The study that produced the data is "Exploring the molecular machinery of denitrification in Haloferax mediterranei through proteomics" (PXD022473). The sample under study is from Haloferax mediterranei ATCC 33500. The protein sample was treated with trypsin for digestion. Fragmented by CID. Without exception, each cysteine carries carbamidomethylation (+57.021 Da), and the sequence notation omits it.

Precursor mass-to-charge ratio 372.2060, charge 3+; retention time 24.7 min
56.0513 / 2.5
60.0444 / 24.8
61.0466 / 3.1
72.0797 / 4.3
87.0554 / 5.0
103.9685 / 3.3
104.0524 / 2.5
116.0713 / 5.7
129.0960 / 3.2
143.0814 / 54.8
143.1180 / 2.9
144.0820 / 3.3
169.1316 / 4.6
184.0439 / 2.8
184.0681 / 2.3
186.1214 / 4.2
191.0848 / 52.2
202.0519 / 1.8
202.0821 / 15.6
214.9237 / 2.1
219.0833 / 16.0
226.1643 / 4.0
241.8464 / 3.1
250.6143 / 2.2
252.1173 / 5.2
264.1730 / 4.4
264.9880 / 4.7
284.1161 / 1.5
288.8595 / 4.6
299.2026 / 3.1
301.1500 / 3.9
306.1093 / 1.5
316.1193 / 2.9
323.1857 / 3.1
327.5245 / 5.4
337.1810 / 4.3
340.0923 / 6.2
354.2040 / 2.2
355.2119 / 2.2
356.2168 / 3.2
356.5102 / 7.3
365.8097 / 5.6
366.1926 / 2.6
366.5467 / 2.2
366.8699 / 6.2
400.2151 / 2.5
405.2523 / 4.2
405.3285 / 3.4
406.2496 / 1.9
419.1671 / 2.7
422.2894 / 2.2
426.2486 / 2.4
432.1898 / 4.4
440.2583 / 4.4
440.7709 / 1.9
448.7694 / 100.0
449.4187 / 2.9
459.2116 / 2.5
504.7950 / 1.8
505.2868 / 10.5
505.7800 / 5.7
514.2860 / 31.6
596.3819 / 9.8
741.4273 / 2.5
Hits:
1. SMSNVPKPVR (0.80)
Neutral mass: 1113.596 Da
Fragment ions: 448.7694 [y8^2], 191.0848 [a2], 514.2860 [y9^2], 60.0444 [a1], 219.0833 [b2], 202.0821 [int. SN], 505.2868 [y9-H2O^2], 596.3819 [y5], 505.7800 [y9-NH3^2], 87.0554 [imm. N], 440.2583 [y8-NH3^2], 432.1898 [int. MSNV], 72.0797 [imm. V], 186.1214 [y3^2], 405.2523 [y7^2], 301.1500 [int. SNV], 61.0466 [a1 13C], 104.0524 [imm. M], 306.1093 [b3]